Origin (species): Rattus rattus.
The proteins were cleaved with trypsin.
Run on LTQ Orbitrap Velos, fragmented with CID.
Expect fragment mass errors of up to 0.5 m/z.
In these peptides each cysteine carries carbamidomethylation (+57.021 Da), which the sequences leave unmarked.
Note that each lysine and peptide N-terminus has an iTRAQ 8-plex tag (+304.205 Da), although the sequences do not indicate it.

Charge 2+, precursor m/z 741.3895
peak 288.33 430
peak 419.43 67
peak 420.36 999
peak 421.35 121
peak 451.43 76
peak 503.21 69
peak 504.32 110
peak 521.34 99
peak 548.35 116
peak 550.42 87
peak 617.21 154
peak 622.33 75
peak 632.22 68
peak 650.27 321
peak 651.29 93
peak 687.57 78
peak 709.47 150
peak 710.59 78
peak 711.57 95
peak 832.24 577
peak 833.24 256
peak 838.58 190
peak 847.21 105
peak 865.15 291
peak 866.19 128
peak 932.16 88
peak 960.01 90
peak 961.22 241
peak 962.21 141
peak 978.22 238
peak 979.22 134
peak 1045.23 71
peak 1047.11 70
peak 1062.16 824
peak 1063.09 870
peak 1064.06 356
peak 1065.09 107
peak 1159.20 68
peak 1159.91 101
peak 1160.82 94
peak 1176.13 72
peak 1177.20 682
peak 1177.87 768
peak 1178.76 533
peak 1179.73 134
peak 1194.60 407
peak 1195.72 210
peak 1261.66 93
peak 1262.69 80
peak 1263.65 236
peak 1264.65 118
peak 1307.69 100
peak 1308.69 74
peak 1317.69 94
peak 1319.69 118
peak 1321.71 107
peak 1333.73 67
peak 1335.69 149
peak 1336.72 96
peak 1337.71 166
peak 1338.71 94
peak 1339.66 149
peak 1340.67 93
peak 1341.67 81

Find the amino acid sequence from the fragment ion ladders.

The neutral mass of the precursor (m/z 741.3895, 2+) is 1480.764 Da.

Beginning at water plus a proton (19.018), read the y ions from the C-terminus:
y2 288.33: +269.31 = a mass that would fit L/I + R
y4 504.32: +215.99 = a mass that would fit D + T, or E + S
y5 617.21: +112.89 = L/I
y7 832.24: +215.03 = a mass that would fit N + T, or Q + S
y9 1062.16: +229.92 = a mass that would fit D + D, or E + T, or M + V
Step from the final y ion to the whole peptide (MH+): 419.61 = D with the terminal +304.21

The b series goes from the N-terminus, and its starting value is a proton (1.007):
b1 420.36: +419.35 = D with the terminal +304.21
b2 521.34: +100.98 = T
b3 650.27: +128.93 = E
b5 865.15: +214.88 = a mass that would fit N + T, or Q + S
b6 978.22: +113.07 = L/I
b8 1194.60: +216.38 = a mass that would fit D + T, or E + S
b9 1307.69: +113.09 = L/I
Subtracting water and the last b ion from MH+: 156.07 = R

Partial sequence: DTE<214.88>L<216.38>LR. Leu and Ile weigh the same, so both are written L.

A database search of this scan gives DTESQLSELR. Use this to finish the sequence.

Gap 214.88 -> SQ (215.091)
Gap 216.38 -> SE (216.075)
Total: 1480.768 Da calculated, 1480.764 Da from the precursor.

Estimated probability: 99%
Marked peaks:
420.36 b1
1062.16 y9
832.24 y7
288.33 y2
1194.60 b8
650.27 b3
865.15 b5
833.24 y7 isotope
961.22 y8 or b6-NH3
978.22 b6
1195.72 b8 isotope
617.21 y5
979.22 b6 isotope
866.19 b5 isotope
421.35 b1 isotope
504.32 y4
847.21 b5-H2O
1307.69 b9
521.34 b2
651.29 b3 isotope
622.33 a3
1308.69 b9 isotope
1045.23 y9-NH3
503.21 b2-H2O
632.22 b3-H2O